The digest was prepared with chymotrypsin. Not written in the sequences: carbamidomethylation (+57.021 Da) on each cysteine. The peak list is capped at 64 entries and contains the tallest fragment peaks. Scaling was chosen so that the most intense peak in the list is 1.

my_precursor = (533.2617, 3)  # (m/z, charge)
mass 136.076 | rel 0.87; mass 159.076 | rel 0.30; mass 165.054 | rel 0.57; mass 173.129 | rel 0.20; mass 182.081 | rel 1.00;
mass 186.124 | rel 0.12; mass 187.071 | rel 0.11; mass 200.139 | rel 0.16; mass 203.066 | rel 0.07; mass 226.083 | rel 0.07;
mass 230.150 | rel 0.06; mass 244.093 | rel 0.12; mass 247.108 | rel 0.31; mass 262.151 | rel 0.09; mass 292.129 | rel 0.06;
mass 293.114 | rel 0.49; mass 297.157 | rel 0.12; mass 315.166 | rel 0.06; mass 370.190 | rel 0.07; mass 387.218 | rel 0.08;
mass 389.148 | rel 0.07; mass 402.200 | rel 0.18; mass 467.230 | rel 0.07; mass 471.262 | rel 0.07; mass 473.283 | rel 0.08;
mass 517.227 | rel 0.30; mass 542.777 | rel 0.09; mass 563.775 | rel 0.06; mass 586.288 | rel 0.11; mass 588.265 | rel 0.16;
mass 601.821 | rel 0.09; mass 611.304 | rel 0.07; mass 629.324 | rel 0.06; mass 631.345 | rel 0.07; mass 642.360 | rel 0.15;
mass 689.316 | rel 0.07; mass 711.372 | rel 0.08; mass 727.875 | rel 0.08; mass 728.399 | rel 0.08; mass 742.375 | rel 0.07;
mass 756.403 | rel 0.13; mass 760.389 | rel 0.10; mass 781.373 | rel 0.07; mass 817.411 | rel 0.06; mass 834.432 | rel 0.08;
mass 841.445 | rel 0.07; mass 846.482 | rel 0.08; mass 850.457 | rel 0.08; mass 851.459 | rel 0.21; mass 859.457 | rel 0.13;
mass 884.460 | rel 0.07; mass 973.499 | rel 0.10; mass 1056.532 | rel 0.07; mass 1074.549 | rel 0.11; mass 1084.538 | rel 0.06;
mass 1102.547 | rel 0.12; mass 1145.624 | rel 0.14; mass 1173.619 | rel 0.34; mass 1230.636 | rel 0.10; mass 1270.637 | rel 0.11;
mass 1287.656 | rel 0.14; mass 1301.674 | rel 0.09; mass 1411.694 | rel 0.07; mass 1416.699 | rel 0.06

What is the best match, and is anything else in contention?
#1 DAKSDATKKEVNEY 99%

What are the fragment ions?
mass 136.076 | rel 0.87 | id imm(Y); mass 159.076 | rel 0.30 | id a2; mass 165.054 | rel 0.57 | id ?; mass 173.129 | rel 0.20 | id ?; mass 182.081 | rel 1.00 | id y1;
mass 186.124 | rel 0.12 | id ?; mass 187.071 | rel 0.11 | id b2; mass 200.139 | rel 0.16 | id int AK; mass 203.066 | rel 0.07 | id int SD; mass 226.083 | rel 0.07 | id int NE-H2O;
mass 230.150 | rel 0.06 | id int TK; mass 244.093 | rel 0.12 | id int NE; mass 247.108 | rel 0.31 | id ?; mass 262.151 | rel 0.09 | id ?; mass 292.129 | rel 0.06 | id ?;
mass 293.114 | rel 0.49 | id y2-H2O; mass 297.157 | rel 0.12 | id b3-H2O; mass 315.166 | rel 0.06 | id b3; mass 370.190 | rel 0.07 | id ?; mass 387.218 | rel 0.08 | id ?;
mass 389.148 | rel 0.07 | id ?; mass 402.200 | rel 0.18 | id b4; mass 467.230 | rel 0.07 | id ?; mass 471.262 | rel 0.07 | id ?; mass 473.283 | rel 0.08 | id ?;
mass 517.227 | rel 0.30 | id b5; mass 542.777 | rel 0.09 | id ?; mass 563.775 | rel 0.06 | id ?; mass 586.288 | rel 0.11 | id ?; mass 588.265 | rel 0.16 | id b6;
mass 601.821 | rel 0.09 | id ?; mass 611.304 | rel 0.07 | id ?; mass 629.324 | rel 0.06 | id ?; mass 631.345 | rel 0.07 | id ?; mass 642.360 | rel 0.15 | id ?;
mass 689.316 | rel 0.07 | id b7; mass 711.372 | rel 0.08 | id ?; mass 727.875 | rel 0.08 | id ?; mass 728.399 | rel 0.08 | id ?; mass 742.375 | rel 0.07 | id ?;
mass 756.403 | rel 0.13 | id ?; mass 760.389 | rel 0.10 | id ?; mass 781.373 | rel 0.07 | id y6; mass 817.411 | rel 0.06 | id b8; mass 834.432 | rel 0.08 | id ?;
mass 841.445 | rel 0.07 | id ?; mass 846.482 | rel 0.08 | id ?; mass 850.457 | rel 0.08 | id ?; mass 851.459 | rel 0.21 | id ?; mass 859.457 | rel 0.13 | id ?;
mass 884.460 | rel 0.07 | id ?; mass 973.499 | rel 0.10 | id ?; mass 1056.532 | rel 0.07 | id b10-H2O; mass 1074.549 | rel 0.11 | id b10; mass 1084.538 | rel 0.06 | id ?;
mass 1102.547 | rel 0.12 | id ?; mass 1145.624 | rel 0.14 | id a11; mass 1173.619 | rel 0.34 | id b11; mass 1230.636 | rel 0.10 | id ?; mass 1270.637 | rel 0.11 | id b12-NH3;
mass 1287.656 | rel 0.14 | id b12; mass 1301.674 | rel 0.09 | id ?; mass 1411.694 | rel 0.07 | id y12; mass 1416.699 | rel 0.06 | id b13

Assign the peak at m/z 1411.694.
The ion y12 gives the peak at m/z 1411.694; it corresponds to the last 12 residues (KSDATKKEVNEY), charge 1+.

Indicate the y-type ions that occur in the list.
y1, y6 and y12.

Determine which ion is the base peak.
Ion: y1. m/z: 182.081. Corresponds to the last residue (Y), charge 1+.

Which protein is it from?
Probable elongation factor 1-gamma (eef-1G, P54412), residues 366 to 379.